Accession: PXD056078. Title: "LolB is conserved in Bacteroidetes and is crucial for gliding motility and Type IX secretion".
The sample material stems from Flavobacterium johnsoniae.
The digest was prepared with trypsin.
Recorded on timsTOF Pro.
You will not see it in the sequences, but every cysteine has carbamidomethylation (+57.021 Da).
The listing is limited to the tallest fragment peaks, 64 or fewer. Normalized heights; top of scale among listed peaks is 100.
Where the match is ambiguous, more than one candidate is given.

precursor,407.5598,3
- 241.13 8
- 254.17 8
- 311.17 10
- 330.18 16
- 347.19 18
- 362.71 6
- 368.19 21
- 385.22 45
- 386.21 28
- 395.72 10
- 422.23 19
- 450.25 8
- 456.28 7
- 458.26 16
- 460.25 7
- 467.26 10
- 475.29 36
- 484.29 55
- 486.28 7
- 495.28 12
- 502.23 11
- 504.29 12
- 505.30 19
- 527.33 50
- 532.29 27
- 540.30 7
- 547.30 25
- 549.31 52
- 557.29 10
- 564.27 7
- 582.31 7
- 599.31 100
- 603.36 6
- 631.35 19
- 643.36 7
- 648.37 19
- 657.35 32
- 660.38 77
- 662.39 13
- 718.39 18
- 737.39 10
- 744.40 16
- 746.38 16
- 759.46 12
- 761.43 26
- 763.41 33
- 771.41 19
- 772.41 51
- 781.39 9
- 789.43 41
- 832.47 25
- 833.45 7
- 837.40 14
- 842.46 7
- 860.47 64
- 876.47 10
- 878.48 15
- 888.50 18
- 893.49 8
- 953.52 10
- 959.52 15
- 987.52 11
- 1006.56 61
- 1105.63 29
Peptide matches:
* DVLRDFKEAK, 0.99
Elemental formula: C54H89N15O17
Calculated monoisotopic mass: 1219.6561 Da
Error: +1.2 ppm
Matched intensity: 36%
Cleavages seen: 7 of 9
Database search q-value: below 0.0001
Source protein: RagB/SusD domain protein (Fjoh_0404, A5FMX2)
Protein positions: 98-107
Taxon: Flavobacterium johnsoniae
Order not fixed by the main ion series: E8-K10
What each peak is:
- 347.19: y3
- 385.22: LRD internal
- 458.26: y4-NH3
- 467.26: b4-NH3
- 475.29: y4
- 484.29: b4
- 495.28: y8-NH3^2
- 532.29: LRDF internal
- 547.30: RDFK internal
- 599.31: b5
- 718.39: a6
- 737.39: y6
- 746.38: b6
- 876.47: y7-NH3
- 893.49: y7
- 1006.56: y8
- 1105.63: y9